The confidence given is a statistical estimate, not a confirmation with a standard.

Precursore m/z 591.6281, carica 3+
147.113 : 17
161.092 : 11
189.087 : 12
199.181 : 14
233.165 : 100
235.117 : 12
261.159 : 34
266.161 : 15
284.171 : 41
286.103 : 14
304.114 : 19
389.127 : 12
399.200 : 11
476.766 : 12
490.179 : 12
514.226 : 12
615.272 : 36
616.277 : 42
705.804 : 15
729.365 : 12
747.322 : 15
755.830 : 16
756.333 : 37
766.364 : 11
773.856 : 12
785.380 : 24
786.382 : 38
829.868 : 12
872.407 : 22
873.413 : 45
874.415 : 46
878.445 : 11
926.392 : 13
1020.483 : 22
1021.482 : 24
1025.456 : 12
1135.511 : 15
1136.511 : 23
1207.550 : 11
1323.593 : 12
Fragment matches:
147.11: y1 +K
773.86: y13 2+
199.18: a2
Putative IDs:
- LLTSHDC(cam)ELLESEVK (confidence 0.60)

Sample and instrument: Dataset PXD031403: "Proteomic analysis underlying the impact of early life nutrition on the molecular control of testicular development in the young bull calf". The sample analysed here came from Bos taurus. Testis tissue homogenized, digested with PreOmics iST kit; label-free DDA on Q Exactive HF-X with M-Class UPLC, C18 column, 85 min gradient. Recorded for this sample: material: testes parenchyma. Protein cleavage by trypsin. Method used for fragmentation: HCD.